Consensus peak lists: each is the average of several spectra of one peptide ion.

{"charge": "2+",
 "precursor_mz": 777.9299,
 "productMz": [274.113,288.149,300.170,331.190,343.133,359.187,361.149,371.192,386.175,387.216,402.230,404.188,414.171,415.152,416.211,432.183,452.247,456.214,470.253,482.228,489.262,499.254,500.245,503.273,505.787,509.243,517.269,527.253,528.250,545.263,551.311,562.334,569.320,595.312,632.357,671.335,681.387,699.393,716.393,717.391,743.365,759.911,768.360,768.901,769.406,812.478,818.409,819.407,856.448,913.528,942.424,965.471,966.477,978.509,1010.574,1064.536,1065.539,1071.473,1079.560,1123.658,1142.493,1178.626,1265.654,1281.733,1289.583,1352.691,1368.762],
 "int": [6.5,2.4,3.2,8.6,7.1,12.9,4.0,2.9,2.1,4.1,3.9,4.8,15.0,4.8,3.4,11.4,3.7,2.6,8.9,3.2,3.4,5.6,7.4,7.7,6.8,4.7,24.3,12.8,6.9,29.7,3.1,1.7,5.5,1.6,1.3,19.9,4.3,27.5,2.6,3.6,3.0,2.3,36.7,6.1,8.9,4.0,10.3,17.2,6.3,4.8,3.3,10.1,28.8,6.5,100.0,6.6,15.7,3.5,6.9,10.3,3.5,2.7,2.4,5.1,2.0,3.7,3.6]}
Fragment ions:
y3 +PSK 331.19
y4 +A 402.23
y5 +T 503.27
y7 +PV 699.39
y8 +L 812.48
y9 +T 913.53
y10 +P 1010.57
y10^2 505.79
y11 +L 1123.66
y11^2 562.33
y13 +SA 1281.73
y14 +S 1368.76
b2 +WS 274.11
b3 +S 361.15
b4 +A 432.18
b5 +L 545.26
b7 +PT 743.37
b8 +L 856.45
y7-H2O 681.39
y13-H2O^2 632.36
b3-H2O 343.13
b4-H2O 414.17
b5-H2O 527.25
a4 404.19
a5 517.27
precursor-H2O^2 768.90
precursor-NH3^2 769.41
SSAL internal 359.19
b5-H2O+i 528.25
ID: WSSALPTLPVTAPSK (99%)
Formula: C72H115N17O21; Matched intensity: 57%; Bond coverage: 11 of 14; Residues the ladder does not order: P9-V10, P13-K15

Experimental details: Derived from Zea mays. Peptides were fragmented with CID.